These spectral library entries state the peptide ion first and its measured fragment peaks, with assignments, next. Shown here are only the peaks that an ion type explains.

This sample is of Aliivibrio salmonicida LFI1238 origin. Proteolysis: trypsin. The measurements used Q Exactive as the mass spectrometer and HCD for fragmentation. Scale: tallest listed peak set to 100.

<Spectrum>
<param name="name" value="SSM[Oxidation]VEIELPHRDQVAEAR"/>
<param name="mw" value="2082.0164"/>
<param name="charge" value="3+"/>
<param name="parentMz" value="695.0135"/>
<m_z>147.076 175.071 175.119 201.123 215.139 219.116 229.119 235.075 243.134 246.156 247.110 258.109 304.096 322.107 376.153 393.180 421.175 550.219 581.292 589.806 590.307 646.347 673.362 701.865 710.868 767.410 788.387 822.925 831.932 881.465 1161.569</m_z>
<rel_int>8 4 21 4 11 18 6 8 10 57 9 4 12 34 4 8 14 4 10 47 54 45 16 7 47 81 7 18 100 76 4</rel_int>
<ann>"a2" "b2" "y1" "int(VE-CO)" "int(EI-CO)" "int(M[Oxidation]V-CO)" "int(VE)" "int(SM[Oxidation])" "int(EI)" "y2" "int(M[Oxidation]V)" "b3-CH4SO" "b3-H2O" "b3" "int(M[Oxidation]VE)" "a4" "b4" "b5" "y10-NH3^2" "y10^2" "y10^2 M+1" "y11^2" "y6" "y12-H2O^2" "y12^2" "y13^2" "y7" "y14-H2O^2" "y14^2" "y15^2" "y10-NH3"</ann>
</Spectrum>
Posterior probability: 0.99

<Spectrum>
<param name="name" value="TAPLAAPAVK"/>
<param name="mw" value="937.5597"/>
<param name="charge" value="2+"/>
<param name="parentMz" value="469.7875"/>
<m_z>70.066 72.081 74.061 84.081 86.097 129.102 130.086 141.102 145.097 147.113 155.081 157.133 169.097 173.092 183.149 185.129 211.144 240.134 246.181 268.165 270.145 282.181 311.171 317.218 339.203 353.218 383.744 414.271 485.308 521.308 556.345 669.428 766.483</m_z>
<rel_int>100 31 10 15 35 23 10 3 39 19 3 5 7 13 56 2 23 2 5 5 2 8 3 1 2 5 43 16 5 3 31 12 4</rel_int>
<ann>"immonium P" "immonium V" "a1" "immonium K-NH3" "immonium L/I" "y1-H2O" "y1-NH3" "int(AP-CO)" "a2" "y1" "b2-H2O" "int(LA-CO)" "int(AP)" "b2" "int(PL-CO)" "int(LA)" "int(PL)" "int(AAP)" "y2" "int(PAV)" "b3" "int(APL)" "int(AAPA)" "y3" "int(APAV)" "int(APLA)" "y8^2" "y4" "y5" "int(PLAAPA)" "y6" "y7" "y8"</ann>
</Spectrum>
Posterior probability: 0.99